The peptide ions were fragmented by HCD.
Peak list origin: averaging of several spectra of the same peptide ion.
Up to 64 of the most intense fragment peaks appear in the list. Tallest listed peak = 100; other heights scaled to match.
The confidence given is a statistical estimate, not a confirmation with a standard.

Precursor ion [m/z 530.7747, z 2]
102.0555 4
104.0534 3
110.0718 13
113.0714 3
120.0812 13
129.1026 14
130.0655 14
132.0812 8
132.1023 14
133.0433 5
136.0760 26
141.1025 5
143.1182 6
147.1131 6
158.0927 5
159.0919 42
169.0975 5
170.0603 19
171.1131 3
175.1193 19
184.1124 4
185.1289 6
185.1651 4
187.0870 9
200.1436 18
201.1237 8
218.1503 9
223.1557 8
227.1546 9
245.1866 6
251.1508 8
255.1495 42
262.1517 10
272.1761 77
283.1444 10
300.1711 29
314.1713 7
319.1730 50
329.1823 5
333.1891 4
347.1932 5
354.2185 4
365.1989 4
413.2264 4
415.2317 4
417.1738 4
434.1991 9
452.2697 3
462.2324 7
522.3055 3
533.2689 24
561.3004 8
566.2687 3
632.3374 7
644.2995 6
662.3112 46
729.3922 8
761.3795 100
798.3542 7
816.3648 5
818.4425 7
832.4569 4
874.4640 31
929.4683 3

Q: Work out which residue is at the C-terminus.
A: Arginine, R.

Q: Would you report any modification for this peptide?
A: None to report.

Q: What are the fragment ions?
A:
y1	175.12
y2	262.15
y3	319.17
y4	434.20
y5	533.27
y6	662.31
y7	761.38
y8	874.46
b2	300.17
y1-NH3	158.09
y4-NH3	417.17
y6-H2O	644.30
a2	272.18
E immonium	102.06
W immonium	159.09

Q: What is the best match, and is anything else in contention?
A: WLVEVDGSR, 0.99

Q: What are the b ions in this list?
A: b2.

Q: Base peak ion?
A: m/z: 761.3795 | Ion: y7 | Description: the last 7 residues (VEVDGSR), charge 1+